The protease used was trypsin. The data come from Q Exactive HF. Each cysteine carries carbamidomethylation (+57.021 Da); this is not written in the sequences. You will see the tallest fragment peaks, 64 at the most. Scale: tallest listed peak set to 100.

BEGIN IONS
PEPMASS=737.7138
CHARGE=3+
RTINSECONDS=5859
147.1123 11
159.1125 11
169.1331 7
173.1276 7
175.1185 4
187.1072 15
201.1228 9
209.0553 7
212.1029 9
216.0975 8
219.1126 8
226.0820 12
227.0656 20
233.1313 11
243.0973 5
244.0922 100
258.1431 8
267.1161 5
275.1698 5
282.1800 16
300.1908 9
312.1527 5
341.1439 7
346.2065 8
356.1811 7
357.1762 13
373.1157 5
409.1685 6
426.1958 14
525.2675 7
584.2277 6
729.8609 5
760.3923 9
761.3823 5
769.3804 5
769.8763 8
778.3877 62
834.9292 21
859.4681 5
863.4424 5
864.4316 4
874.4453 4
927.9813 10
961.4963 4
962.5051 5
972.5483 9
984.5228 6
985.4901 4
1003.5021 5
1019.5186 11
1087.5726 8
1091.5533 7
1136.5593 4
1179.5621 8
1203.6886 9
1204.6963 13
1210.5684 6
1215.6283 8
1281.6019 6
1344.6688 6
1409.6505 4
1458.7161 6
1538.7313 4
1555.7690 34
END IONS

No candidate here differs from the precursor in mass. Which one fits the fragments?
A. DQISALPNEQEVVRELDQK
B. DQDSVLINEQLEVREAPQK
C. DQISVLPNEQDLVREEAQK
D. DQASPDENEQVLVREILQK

Answer: C

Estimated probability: 99%
What each peak is: 147.1123 -> y1 | 275.1698 -> y2 | 346.2065 -> y3 | 760.3923 -> y6 | 859.4681 -> y7 | 972.5483 -> y8 | 1087.5726 -> y9 | 1215.6283 -> y10 | 1344.6688 -> y11 | 1458.7161 -> y12 | 729.8609 -> y12²⁺ | 1555.7690 -> y13 | 778.3877 -> y13²⁺ | 834.9292 -> y14²⁺ | 927.9813 -> y16²⁺ | 984.5228 -> y17²⁺ | 244.0922 -> b2 | 357.1762 -> b3 | 258.1431 -> y2-NH3 | 1538.7313 -> y13-NH3 | 769.3804 -> y13-H2O²⁺ | 769.8763 -> y13-NH3²⁺ | 226.0820 -> b2-H2O | 227.0656 -> b2-NH3 | 426.1958 -> b4-H2O | 525.2675 -> b5-H2O | 216.0975 -> a2 | 159.1125 -> SV-CO internal | 173.1276 -> IS-CO internal | 187.1072 -> SV internal | 201.1228 -> IS internal | 212.1029 -> PN internal | 282.1800 -> ISV-H2O internal | 300.1908 -> ISV internal | 341.1439 -> PNE internal | 584.2277 -> PNEQD internal